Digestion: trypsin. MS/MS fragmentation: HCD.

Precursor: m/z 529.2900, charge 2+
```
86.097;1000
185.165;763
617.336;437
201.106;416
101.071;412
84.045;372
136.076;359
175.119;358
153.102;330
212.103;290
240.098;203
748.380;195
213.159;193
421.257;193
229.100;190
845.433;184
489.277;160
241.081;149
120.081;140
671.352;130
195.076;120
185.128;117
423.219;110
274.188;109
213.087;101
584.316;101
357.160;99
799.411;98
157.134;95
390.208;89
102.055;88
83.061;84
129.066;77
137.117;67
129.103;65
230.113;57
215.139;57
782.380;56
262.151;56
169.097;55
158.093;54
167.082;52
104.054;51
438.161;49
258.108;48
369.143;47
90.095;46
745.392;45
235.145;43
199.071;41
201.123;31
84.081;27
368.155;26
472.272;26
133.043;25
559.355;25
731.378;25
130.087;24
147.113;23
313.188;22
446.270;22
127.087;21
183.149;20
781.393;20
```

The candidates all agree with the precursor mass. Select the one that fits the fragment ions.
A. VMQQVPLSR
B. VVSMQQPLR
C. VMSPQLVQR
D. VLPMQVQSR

Option: D; peptide: VLPMQVQSR.

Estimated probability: 90%
Labelled peaks: 86.097 [imm(L/I)]; 185.165 [a2]; 617.336 [y5]; 201.106 [int. PM-CO]; 101.071 [imm(Q)]; 84.045 [imm(Q-NH3)]; 175.119 [y1]; 748.380 [y6]; 213.159 [b2]; 229.100 [int. PM]; 845.433 [y7]; 489.277 [y4]; 423.219 [y7 2+]; 357.160 [int. PMQ]; 390.208 [y3]; 262.151 [y2]; 158.093 [y1-NH3]; 104.054 [imm(M)]